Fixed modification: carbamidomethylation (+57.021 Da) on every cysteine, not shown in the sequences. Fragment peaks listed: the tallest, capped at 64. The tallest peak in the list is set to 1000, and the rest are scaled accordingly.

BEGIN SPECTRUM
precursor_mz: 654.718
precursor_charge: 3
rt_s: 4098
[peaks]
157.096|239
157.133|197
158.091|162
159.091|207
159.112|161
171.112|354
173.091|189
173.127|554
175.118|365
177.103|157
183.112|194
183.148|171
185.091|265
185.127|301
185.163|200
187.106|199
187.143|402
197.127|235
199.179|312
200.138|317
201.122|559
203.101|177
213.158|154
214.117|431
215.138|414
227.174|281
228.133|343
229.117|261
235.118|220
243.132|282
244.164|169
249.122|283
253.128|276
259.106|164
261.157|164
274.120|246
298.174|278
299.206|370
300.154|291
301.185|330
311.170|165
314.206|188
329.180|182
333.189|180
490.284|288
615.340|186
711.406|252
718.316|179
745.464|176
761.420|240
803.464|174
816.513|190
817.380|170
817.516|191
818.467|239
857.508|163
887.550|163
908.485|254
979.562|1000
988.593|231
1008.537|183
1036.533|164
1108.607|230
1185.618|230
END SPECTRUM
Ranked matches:
1. VGGLTLSLLEPHSTLVAVR: 0.90
Molecular formula: C88H152N24O26 | Matched intensity: 24% | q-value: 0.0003 | Measured neutral mass: 1961.132 Da | Residues the ladder does not order: V1-G2, T5-L6, S7-L9, P11-V18
What each peak is:
* 157.096 = b2
* 158.091 = y1-NH3
* 175.118 = y1
* 214.117 = b3
* 228.133 = int. GGL
* 314.206 = int. LSL
* 329.180 = int. GGLT
* 490.284 = y9++
* 711.406 = y13++
* 818.467 = y15++
* 979.562 = y9
* 1108.607 = y10

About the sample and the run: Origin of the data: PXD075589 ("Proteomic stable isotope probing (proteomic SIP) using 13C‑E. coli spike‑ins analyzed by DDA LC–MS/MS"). Sample details: organism: mouse gut microbiome with Escherichia coli spike-in; material: feces peptides spiked with E. coli peptides; treatment: 13C-labeled E. coli peptide spike-in; dose: 50 atom% 13C. Protein cleavage by trypsin. Fragmentation by HCD; spectra measured on Orbitrap Fusion.